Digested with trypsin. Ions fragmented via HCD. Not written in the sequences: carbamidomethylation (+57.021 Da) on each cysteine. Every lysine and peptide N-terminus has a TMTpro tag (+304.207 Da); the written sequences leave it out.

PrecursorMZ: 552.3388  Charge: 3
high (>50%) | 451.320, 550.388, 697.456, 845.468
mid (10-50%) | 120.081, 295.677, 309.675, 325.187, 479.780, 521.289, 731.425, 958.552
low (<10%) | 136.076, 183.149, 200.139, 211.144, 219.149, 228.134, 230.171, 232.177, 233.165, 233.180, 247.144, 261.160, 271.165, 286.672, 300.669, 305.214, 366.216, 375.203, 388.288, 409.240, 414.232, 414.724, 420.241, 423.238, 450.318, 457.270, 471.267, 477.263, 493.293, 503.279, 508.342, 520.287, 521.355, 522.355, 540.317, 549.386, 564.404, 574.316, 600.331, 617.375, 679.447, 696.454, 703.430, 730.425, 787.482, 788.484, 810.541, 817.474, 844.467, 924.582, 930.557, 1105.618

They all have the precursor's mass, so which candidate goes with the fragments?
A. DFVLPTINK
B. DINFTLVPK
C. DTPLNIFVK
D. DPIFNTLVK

Answer C: DTPLNIFVK. Matching the b and y ions to the spectrum gives 2 for A, 2 for B, 11 for C and 4 for D.

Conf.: 99%
Peak identities: 845.468 = b5 | 451.320 = y1 | 550.388 = y2 | 697.456 = y3 | 521.289 = b2 | 731.425 = b4 | 120.081 = immonium F | 958.552 = b6 | 325.187 = internal PLN | 219.149 = internal FV-CO | 420.241 = b1 | 503.279 = b2-H2O | 200.139 = internal LN-CO | 810.541 = y4 | 817.474 = a5 | 703.430 = a4 | 305.214 = cleaved tag | 233.165 = internal IF-CO | 228.134 = internal LN | 1105.618 = b7 | 261.160 = internal IF | 930.557 = a6 | 183.149 = internal PL-CO | 924.582 = y5 | 211.144 = internal PL | 247.144 = internal FV | 493.293 = a2 | 600.331 = b3-H2O | 375.203 = internal NIF | 679.447 = y3-H2O